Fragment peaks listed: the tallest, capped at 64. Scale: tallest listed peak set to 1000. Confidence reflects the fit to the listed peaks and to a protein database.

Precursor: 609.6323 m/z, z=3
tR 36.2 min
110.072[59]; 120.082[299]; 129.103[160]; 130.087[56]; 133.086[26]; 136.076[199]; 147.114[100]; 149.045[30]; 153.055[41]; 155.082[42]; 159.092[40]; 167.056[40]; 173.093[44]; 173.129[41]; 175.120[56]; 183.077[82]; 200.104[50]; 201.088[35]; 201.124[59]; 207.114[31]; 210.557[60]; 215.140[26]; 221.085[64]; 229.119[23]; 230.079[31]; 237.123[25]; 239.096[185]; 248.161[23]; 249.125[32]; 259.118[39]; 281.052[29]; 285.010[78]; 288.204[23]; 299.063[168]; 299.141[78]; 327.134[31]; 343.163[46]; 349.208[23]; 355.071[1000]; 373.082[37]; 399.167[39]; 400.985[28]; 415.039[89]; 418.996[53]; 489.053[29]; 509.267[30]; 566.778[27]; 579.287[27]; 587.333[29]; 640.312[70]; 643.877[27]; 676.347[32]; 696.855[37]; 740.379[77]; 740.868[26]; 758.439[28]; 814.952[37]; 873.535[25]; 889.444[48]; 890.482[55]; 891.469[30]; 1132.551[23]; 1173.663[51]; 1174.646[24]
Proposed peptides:
  AESFIAVGM[+15.9949]AAPSM[+15.9949]KER - fairly high
Chemical formula: C77H127N21O26S2 | Precursor error: +2.6 ppm | Intensity explained: 14% | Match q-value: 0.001 | From protein: Isoform 2 of Cytochrome c oxidase assembly factor 6 homolog (COA6, Q5JTJ3-2) | Location: 69-85 | Species: Homo sapiens | Observed mass: 1825.875 Da | Order not fixed by the main ion series: A1-E2, S3-F4, A6-E16
Peak annotations:
* 120.082 = F immonium
* 173.093 = a2
* 175.120 = y1
* 183.077 = b2-H2O
* 201.088 = b2
* 640.312 = y12(2+)
* 696.855 = y13(2+)

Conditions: The specimen is from Homo sapiens. The sample was digested using trypsin. Instrument: Orbitrap Fusion Lumos, HCD.